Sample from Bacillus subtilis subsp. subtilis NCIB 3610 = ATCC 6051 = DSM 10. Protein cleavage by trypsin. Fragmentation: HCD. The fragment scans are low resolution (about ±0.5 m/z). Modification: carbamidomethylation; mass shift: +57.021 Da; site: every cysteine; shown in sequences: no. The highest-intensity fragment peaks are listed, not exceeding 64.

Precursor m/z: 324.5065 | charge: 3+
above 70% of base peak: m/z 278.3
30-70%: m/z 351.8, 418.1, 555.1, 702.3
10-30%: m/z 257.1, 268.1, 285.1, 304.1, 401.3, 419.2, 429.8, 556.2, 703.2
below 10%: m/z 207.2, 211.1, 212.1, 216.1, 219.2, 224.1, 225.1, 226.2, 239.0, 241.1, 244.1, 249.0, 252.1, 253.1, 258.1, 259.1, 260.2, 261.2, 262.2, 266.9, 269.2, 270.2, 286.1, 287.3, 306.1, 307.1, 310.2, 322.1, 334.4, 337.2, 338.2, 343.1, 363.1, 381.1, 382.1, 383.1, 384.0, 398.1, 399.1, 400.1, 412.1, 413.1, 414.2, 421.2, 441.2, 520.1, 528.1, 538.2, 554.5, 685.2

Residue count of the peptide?
A total of 8 residues.

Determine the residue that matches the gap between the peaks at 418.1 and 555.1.
Observed 137.0, residue mass 137.1, matched to histidine (H).

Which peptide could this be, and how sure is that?
IGVFHNER
Match confidence: firm, 99%

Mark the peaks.
268.1: y6^3+, 278.3: y4^2+, 304.1: y2, 351.8: y5^2+, 401.3: y6^2+, 418.1: y3, 419.2: y3 13C, 429.8: y7^2+, 538.2: y4-NH3, 555.1: y4, 556.2: y4 13C, 702.3: y5, 703.2: y5 13C

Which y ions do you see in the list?
y2, y3, y4, y5, y6 and y7.